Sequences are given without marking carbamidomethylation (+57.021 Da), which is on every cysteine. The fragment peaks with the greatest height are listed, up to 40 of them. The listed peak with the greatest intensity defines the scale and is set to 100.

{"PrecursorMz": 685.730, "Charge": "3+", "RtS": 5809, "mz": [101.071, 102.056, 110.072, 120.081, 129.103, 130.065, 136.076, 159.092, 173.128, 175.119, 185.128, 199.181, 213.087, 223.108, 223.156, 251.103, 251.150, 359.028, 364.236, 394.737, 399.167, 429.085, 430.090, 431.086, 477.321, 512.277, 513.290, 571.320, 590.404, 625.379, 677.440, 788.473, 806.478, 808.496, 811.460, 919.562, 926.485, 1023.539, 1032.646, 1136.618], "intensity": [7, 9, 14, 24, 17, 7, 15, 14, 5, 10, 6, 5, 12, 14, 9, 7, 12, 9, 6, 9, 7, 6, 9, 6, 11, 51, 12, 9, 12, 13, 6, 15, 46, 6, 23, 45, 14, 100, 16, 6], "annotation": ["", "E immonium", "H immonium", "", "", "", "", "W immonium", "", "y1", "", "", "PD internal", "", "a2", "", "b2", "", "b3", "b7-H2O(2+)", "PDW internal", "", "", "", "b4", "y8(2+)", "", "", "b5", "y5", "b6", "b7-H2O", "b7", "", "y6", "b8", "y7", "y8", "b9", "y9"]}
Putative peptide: HLLLLSELLPDWLSLHR, 99%
Mods: none; Matched intensity: 74%; Bond coverage: 12 of 16; Protein match: DNA replication factor Cdt1 (CDT1, Q9H211); Measured neutral mass: 2054.168 Da; Residues whose order the peaks leave open: H1-L2, L13-H16

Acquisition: organism=Homo sapiens. The sample: extract: K-GG peptide immunoprecipitation; treatment: none. Proteolysis: trypsin. Fragmentation | HCD.